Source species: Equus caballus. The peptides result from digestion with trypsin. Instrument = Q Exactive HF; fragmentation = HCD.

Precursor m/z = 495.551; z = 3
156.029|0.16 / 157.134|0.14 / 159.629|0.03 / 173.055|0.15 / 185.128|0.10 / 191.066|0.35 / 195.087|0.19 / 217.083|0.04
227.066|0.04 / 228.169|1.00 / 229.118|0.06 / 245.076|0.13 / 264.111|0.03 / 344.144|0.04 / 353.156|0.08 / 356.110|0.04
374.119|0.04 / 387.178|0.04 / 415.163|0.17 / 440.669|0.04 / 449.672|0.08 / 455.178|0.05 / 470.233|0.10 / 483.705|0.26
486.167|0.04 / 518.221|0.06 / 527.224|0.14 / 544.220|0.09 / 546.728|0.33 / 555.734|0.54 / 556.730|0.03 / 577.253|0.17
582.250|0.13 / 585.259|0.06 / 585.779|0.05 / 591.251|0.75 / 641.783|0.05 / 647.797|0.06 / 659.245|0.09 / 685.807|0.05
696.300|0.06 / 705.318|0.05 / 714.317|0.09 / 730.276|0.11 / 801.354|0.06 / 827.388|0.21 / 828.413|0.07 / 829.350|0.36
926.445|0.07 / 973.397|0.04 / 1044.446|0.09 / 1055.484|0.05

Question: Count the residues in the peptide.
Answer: Length: 15 residues.

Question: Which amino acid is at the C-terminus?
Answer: Glycine [G].

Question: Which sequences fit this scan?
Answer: HGGYEDAVHSGALDG (confidence 99%)

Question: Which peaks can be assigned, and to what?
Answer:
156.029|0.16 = ? / 157.134|0.14 = int. AL-CO / 159.629|0.03 = ? / 173.055|0.15 = y2-H2O / 185.128|0.10 = int. AL / 191.066|0.35 = y2 / 195.087|0.19 = b2 / 217.083|0.04 = int. ED-CO
227.066|0.04 = int. ED-H2O / 228.169|1.00 = ? / 229.118|0.06 = int. LD / 245.076|0.13 = int. ED / 264.111|0.03 = ? / 344.144|0.04 = ? / 353.156|0.08 = int. HSGA / 356.110|0.04 = ?
374.119|0.04 = ? / 387.178|0.04 = ? / 415.163|0.17 = ? / 440.669|0.04 = ? / 449.672|0.08 = ? / 455.178|0.05 = ? / 470.233|0.10 = ? / 483.705|0.26 = b9^2+
486.167|0.04 = ? / 518.221|0.06 = b10-H2O^2+ / 527.224|0.14 = b10^2+ / 544.220|0.09 = b5 / 546.728|0.33 = b11-H2O^2+ / 555.734|0.54 = b11^2+ / 556.730|0.03 = ? / 577.253|0.17 = ?
582.250|0.13 = b12-H2O^2+ / 585.259|0.06 = ? / 585.779|0.05 = ? / 591.251|0.75 = b12^2+ / 641.783|0.05 = ? / 647.797|0.06 = b13^2+ / 659.245|0.09 = b6 / 685.807|0.05 = ?
696.300|0.06 = b14-H2O^2+ / 705.318|0.05 = b14^2+ / 714.317|0.09 = ? / 730.276|0.11 = b7 / 801.354|0.06 = a8 / 827.388|0.21 = ? / 828.413|0.07 = ? / 829.350|0.36 = b8
926.445|0.07 = ? / 973.397|0.04 = ? / 1044.446|0.09 = ? / 1055.484|0.05 = ?